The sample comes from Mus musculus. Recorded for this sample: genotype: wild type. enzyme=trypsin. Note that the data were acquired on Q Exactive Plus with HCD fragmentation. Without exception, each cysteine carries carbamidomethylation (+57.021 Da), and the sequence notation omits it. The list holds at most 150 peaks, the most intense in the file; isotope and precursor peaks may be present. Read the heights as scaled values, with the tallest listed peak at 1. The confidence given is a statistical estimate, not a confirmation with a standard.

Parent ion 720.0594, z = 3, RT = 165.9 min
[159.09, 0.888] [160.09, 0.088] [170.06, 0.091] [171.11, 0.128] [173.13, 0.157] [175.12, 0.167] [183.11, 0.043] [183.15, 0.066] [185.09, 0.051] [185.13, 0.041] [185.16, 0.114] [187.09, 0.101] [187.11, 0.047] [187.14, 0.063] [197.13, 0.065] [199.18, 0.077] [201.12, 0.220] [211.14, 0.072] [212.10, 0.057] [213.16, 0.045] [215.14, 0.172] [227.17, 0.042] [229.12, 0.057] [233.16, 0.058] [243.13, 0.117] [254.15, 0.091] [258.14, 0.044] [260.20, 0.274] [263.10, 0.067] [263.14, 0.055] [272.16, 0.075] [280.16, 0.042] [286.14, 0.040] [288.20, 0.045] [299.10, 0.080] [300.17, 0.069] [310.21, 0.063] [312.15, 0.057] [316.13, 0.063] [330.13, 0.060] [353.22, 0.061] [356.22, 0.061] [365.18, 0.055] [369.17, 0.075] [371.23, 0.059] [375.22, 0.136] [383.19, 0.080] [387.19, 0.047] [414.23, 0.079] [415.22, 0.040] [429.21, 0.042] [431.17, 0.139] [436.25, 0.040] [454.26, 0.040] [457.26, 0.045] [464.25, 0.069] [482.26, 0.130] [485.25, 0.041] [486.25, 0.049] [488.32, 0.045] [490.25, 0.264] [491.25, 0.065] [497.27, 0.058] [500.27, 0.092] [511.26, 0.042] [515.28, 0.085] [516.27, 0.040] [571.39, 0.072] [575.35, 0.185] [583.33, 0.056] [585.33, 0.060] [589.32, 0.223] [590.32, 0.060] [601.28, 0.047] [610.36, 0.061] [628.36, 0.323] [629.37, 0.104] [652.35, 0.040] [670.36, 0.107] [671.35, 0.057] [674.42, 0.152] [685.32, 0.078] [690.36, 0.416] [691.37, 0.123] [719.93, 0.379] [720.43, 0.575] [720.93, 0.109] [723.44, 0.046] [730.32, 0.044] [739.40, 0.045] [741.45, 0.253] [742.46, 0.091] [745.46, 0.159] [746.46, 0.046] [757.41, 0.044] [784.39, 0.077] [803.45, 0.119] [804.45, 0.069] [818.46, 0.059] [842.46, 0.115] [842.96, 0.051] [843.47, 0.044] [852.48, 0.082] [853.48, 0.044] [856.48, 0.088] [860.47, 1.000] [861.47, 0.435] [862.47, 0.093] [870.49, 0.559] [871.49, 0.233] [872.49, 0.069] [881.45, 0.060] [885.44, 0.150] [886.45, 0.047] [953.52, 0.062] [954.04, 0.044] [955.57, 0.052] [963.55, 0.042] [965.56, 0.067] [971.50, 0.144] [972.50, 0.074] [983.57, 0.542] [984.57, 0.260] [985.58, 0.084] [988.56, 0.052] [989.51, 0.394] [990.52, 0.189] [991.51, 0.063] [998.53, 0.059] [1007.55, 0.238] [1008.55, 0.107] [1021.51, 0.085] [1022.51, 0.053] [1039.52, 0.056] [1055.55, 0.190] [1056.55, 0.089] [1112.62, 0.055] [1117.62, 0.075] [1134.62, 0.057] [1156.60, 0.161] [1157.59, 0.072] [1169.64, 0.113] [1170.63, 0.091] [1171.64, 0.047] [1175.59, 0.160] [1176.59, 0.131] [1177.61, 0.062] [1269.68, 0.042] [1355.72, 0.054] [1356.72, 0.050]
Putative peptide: KN[+0.9840]GLTLIELWEGLTVDDIK
Estimated probability: 95%
Mods: deamidation on N2
Monoisotopic mass: 2157.1569 Da
Share of listed intensity explained: 60%
Bonds covered: 14 of 18
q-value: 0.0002
Protein match: Succinyl-CoA:3-ketoacid coenzyme A transferase 1, mitochondrial (Oxct1, Q9D0K2)
Species: Mus musculus
Precursor neutral mass: 2157.156 Da
Fragment annotation:
159.09	imm W
160.09	imm W 13C
171.11	GL internal
173.13	TV-CO internal
183.11	TV-H2O internal
187.14	LT-CO internal
197.13	LT-H2O internal
199.18	LI-CO internal
201.12	TV internal
215.14	LT internal
227.17	LI internal
229.12	DI internal
243.13	IE internal
254.15	GLT-H2O internal
258.14	b5 2+
260.20	y2
272.16	GLT internal
286.14	N[+0.9840]GL internal
300.17	LW internal
316.13	WE internal
330.13	VDD internal
356.22	LIE internal
371.23	b7 2+
375.22	y3
387.19	N[+0.9840]GLT internal
414.23	b4
429.21	ELW internal
431.17	TVDD internal
490.25	y4
491.25	y4 13C
497.27	b5-H2O
515.28	b5
585.33	b10 2+
589.32	y5
590.32	y5 13C
610.36	b6-H2O
628.36	b6
629.37	b6 13C
690.36	y6
691.37	y6 13C
723.44	b7-H2O
741.45	b7
803.45	y7
804.45	y7 13C
842.46	y8-H2O
852.48	b8-H2O
860.47	y8
861.47	y8 13C
862.47	y8 13C2
870.49	b8
871.49	b8 13C
872.49	b8 13C2
965.56	b9-H2O
971.50	y9-H2O
972.50	y9-H2O 13C
983.57	b9
984.57	b9 13C
985.58	b9 13C2
989.51	y9
990.52	y9 13C
991.51	y9 13C2
1175.59	y10
1176.59	y10 13C
1355.72	b12
1356.72	b12 13C